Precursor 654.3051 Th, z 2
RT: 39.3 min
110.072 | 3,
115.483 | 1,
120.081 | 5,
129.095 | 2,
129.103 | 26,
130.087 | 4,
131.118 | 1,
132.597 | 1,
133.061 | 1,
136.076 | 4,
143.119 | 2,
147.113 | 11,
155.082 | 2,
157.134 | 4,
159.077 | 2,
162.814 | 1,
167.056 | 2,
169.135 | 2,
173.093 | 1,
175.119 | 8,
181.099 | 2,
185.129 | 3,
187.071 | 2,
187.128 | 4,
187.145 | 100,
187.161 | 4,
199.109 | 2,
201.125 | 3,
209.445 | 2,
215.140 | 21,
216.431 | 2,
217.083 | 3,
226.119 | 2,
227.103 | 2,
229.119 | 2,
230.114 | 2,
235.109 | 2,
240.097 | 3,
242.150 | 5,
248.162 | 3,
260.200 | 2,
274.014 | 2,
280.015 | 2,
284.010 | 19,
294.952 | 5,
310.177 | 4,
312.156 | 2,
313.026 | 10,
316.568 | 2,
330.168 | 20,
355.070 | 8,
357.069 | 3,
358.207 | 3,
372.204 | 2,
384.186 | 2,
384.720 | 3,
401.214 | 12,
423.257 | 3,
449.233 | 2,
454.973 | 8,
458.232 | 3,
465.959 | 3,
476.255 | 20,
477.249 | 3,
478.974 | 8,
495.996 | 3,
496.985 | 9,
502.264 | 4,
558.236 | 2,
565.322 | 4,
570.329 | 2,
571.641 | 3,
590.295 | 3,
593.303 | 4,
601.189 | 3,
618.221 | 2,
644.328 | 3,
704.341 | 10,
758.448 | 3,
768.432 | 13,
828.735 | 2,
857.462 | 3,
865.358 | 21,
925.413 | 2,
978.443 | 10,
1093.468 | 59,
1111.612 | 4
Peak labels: 187.145 [a2], 1093.468 [y9], 129.103 [y1-H2O], 865.358 [y7], 215.140 [b2], 476.255 [y4], 330.168 [b3], 147.113 [y1], 978.443 [y8], 130.087 [y1-NH3], 201.125 [internal ID-CO], 590.295 [y5], 248.162 [y2], 229.119 [internal ID], 312.156 [b3-H2O]
Sequence: TIDLC[Carbamidomethyl]N[Deamidated]NPMTK [90%]; or TIDLC[Carbamidomethyl]NN[Deamidated]PMTK [5%]
Modifications: carbamidomethylation on C5 and deamidation on N6 | Precursor mass error: +4.5 ppm | Matched intensity: 53% | Bonds covered: 7 of 10 | Neutral mass: 1306.596 Da | Residues the ladder does not order: T1-I2, C5-N6, P8-M9

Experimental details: This one is from Homo sapiens. Protein cleavage by trypsin. Dissociation method: HCD.